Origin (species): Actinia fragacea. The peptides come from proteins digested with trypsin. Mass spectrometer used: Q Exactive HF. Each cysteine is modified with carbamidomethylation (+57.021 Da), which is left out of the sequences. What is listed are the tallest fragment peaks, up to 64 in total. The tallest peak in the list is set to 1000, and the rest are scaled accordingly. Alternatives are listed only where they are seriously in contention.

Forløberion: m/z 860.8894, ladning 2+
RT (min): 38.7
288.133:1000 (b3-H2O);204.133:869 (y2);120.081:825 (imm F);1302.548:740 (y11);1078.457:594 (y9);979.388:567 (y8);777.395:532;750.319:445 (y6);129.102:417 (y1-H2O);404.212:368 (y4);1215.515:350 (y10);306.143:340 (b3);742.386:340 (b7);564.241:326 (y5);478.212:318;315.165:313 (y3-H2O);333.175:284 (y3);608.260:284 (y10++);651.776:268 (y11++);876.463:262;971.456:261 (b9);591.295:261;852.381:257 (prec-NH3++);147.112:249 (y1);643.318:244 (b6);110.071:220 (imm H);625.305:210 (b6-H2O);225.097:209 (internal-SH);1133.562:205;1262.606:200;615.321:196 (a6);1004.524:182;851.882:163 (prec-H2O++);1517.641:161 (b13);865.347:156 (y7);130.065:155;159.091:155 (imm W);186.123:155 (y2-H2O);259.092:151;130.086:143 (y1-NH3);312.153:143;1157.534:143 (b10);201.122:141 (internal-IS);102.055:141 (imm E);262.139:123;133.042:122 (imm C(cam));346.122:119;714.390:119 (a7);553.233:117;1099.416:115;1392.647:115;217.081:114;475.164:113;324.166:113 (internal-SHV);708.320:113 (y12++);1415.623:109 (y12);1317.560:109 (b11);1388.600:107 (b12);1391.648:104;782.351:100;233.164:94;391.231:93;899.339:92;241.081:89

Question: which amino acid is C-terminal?
Lysine (K)

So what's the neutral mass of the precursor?
1719.764 Da, calculated as (m/z − 1.00728) × 2.

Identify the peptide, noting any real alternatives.
1. GTFISHVNDWCAEGK	99%

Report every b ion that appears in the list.
b3, b6, b7, b9, b10, b11, b12 and b13.

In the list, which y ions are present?
y1, y2, y3, y4, y5, y6, y7, y8, y9, y10, y11 and y12.

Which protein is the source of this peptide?
Uncharacterized protein LOC116308215 (LOC116308215, A0A6P8J463, Actinia tenebrosa), residues 404 to 418.

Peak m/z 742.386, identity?
The identity of the m/z 742.386 peak is b7: the first 7 residues (GTFISHV), charge 1+.